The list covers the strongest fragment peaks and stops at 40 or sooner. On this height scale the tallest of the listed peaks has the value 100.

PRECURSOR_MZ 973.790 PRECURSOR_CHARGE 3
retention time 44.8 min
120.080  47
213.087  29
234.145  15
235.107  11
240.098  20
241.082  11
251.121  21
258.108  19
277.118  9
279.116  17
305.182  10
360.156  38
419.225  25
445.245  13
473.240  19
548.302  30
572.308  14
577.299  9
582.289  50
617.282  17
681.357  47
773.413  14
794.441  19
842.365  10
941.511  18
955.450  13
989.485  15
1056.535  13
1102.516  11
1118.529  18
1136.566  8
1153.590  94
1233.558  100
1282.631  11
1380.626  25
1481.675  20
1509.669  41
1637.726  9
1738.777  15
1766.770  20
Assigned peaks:
Imm-F	120.080
internal PD	213.087
y2	234.145
internal EQ-H2O	240.098
a2	251.121
internal EQ	258.108
internal FE	277.118
b2	279.116
y3	305.182
internal PDF	360.156
y4	419.225
internal PDFI	473.240
b4	548.302
internal PDFIV	572.308
y10++	577.299
y5	582.289
b10++	617.282
y6	681.357
b6	773.413
y7	794.441
y8	941.511
b8	989.485
y9	1056.535
b9	1118.529
y10-NH3	1136.566
y10	1153.590
b10	1233.558
y11	1282.631
b11	1380.626
a12	1481.675
b12	1509.669
b13	1637.726
a14	1738.777
b14	1766.770
Putative IDs:
#1 MFIRPQSEEDFEQEPDFIVYNASK - very strong
Calculated monoisotopic mass: 2918.3433 Da; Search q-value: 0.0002; Source protein: Phosphoenolpyruvate carboxykinase (ATP) (pckA, A0A2D3L7E1); Protein's organism: Prevotella intermedia; Cleavage: one end was not made by the enzyme

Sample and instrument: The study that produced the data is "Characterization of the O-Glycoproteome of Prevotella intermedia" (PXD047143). The sample was taken from Prevotella intermedia ATCC 25611 = DSM 20706. Conditions of this sample: strain: ATCC 25611. The peptides result from digestion with trypsin. Data acquired on Orbitrap Fusion Lumos.